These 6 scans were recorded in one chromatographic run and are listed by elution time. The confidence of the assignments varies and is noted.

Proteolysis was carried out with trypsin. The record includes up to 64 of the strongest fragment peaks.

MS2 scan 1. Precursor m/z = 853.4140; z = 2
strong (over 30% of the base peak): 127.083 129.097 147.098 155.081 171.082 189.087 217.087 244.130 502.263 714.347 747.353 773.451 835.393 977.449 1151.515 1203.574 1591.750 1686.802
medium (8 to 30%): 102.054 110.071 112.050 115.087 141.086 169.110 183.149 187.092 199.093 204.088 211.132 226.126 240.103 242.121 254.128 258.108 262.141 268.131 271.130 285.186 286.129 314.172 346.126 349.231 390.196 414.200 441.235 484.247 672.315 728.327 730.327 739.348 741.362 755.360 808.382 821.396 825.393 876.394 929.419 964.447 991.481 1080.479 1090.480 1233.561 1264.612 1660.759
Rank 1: IPTEIADNHPDPGSNK picked at isotope +1
Confidence in the match: 0.90
Chemical formula: C72H113N21O27; Matched intensity: 28%
Peaks accounted for:
ion	m/z
y5	502.26
y7	714.35
y10	1080.48
y11	1151.52
y12	1264.61
y15	1591.75
b4	441.24
b9	991.48
b11	1203.57
y2-NH3	244.13
a2	183.15
int EIA	314.17
int IADN	414.20
imm(H)	110.07

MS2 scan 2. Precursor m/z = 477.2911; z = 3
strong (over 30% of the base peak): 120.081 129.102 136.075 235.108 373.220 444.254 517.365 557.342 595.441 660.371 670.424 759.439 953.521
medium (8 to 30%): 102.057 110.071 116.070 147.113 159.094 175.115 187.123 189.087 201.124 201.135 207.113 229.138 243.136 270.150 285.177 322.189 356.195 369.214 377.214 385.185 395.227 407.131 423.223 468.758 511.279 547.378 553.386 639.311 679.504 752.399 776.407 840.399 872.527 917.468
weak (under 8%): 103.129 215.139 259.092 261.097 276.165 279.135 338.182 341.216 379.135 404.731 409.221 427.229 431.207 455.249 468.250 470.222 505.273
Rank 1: KVYPTAVILAPTR picked at isotope +1
Confidence in the match: 0.99
Chemical formula: C67H113N17O17; Matched intensity: 32%
Peaks accounted for:
ion	m/z
y2	276.17
y3	373.22
y4	444.25
y5	557.34
y6	670.42
b6	660.37
b7	759.44
b8	872.53
y3-NH3	356.20
y4-NH3	427.23
int PTAV	369.21
imm(Y)	136.08

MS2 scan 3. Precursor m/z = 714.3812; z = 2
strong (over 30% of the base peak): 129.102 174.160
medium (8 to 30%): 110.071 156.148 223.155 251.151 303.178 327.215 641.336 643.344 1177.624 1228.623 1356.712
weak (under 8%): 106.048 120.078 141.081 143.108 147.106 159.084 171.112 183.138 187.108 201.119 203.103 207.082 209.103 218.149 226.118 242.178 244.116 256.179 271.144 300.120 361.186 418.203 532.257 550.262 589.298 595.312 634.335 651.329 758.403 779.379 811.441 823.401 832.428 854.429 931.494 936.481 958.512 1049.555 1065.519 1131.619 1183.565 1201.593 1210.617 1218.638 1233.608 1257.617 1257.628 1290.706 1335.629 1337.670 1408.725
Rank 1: HLQIIYEIN(deam)QR
Confidence in the match: 0.90
Chemical formula: C64H102N18O19; Matched intensity: 17%
Peaks accounted for:
ion	m/z
y2	303.18
y3	418.20
y6	823.40
y7	936.48
y8	1049.56
y9	1177.62
y10	1290.71
b2	251.15
a2	223.16
imm(H)	110.07

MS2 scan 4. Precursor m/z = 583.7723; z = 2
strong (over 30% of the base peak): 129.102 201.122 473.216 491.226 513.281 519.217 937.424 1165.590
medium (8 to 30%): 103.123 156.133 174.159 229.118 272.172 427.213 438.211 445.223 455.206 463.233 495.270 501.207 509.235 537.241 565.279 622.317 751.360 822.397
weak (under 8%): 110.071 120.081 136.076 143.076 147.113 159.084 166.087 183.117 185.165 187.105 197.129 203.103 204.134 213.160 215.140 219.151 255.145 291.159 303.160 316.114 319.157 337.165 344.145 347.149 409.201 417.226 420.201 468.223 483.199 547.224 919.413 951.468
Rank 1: IDDDGNIEFK picked at isotope +1
Confidence in the match: 0.35
Also possible: something unlisted - 0.65
Peaks accounted for:
ion	m/z
y1	147.11
y7	822.40
y8	937.42
b2	229.12
b3	344.15
y1-H2O	129.10
y8-H2O	919.41
a2	201.12
imm(F)	120.08

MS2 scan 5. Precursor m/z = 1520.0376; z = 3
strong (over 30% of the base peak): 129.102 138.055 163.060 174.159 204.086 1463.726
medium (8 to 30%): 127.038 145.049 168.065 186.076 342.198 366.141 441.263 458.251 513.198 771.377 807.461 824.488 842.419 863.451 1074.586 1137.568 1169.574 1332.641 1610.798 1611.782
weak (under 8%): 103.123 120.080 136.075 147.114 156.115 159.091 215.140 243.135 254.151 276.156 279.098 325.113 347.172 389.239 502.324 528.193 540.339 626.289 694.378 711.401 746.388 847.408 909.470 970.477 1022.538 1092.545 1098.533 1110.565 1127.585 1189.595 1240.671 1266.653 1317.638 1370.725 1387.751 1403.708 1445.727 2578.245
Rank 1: DYYALQTFFNTPNEKDVYGIAWASN(deam)WQYAQQAPTDPWR picked at isotope +2
Confidence in the match: 0.25
Also possible: DYYALQTFFN(deam)TPNEKDVYGIAWASNWQYAQQAPTDPWR picked at isotope +2 - 0.25; DYYALQTFFNTPN(deam)EKDVYGIAWASNWQYAQQAPTDPWR picked at isotope +2 - 0.15; DYYALQTFFNTPNEKDVYGIAWASNWQYAQQAPTDPWR picked at isotope +3 - 0.10; something unlisted - 0.25
The 1 Da shift has two readings: isotope or deamidation.
Peaks accounted for for the leading candidate:
ion	m/z
y3	458.25
y6	771.38
y7	842.42
y8	970.48
y9	1098.53
y10	1169.57
y11	1332.64
b2	279.10
b4	513.20
b5	626.29
imm(F)	120.08
imm(Y)	136.08
imm(W)	159.09

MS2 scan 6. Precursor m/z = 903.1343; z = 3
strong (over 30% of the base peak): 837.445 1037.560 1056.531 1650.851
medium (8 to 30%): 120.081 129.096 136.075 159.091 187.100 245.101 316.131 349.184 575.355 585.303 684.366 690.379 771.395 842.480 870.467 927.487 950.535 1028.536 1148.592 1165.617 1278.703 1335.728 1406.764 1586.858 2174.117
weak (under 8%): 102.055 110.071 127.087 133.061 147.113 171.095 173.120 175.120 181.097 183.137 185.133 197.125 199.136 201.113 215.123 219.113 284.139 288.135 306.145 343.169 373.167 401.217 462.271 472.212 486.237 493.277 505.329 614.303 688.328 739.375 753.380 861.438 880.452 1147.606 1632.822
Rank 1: RADELVSVGEPM(ox)AGLQSLFDLLSSR picked at isotope +1
Confidence in the match: 0.50
Also possible: RADELVSVGEP(ox)MAGLQSLFDLLSSR picked at isotope +1 - 0.45
The fragments leave the site open.
Peaks accounted for for the leading candidate:
ion	m/z
y1	175.12
y3	349.18
y4	462.27
y5	575.36
y6	690.38
y7	837.45
y8	950.54
y9	1037.56
y10	1165.62
y11	1278.70
y12	1335.73
y13	1406.76
y15	1650.85
b3	343.17
b4	472.21
b5	585.30
b6	684.37
b7	771.40
b8	870.47
b9	927.49
b10	1056.53
y10-H2O	1147.61
y10-NH3	1148.59
y15-CH4SO	1586.86
y15-H2O	1632.82
b7-H2O	753.38
a10	1028.54
int PM(ox)A	316.13
int PM(ox)AGL	486.24
imm(E)	102.06
imm(F)	120.08